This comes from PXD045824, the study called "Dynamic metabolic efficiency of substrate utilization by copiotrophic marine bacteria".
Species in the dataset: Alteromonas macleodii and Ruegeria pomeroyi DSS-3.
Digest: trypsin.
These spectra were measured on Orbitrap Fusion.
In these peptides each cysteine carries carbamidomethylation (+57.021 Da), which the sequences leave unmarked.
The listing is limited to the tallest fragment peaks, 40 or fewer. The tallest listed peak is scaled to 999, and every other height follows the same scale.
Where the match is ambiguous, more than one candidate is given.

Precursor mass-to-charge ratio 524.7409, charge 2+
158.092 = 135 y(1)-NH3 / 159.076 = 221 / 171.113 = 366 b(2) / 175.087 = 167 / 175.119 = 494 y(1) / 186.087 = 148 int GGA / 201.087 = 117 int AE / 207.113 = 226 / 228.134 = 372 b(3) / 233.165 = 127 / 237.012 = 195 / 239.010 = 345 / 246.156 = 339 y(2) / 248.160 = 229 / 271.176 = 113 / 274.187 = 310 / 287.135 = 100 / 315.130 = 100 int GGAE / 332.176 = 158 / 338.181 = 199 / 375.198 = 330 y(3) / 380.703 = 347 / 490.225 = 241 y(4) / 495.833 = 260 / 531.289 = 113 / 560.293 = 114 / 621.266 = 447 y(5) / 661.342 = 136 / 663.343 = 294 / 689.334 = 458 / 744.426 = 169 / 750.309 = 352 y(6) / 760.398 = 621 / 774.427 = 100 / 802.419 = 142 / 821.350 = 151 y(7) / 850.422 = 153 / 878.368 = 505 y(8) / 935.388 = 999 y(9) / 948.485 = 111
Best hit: LGGAEMDEAR (prob. 0.99)
Explained intensity: 49%
Bonds covered: 9 of 9
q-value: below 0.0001
Species: Ruegeria pomeroyi
Order not fixed by the main ion series: none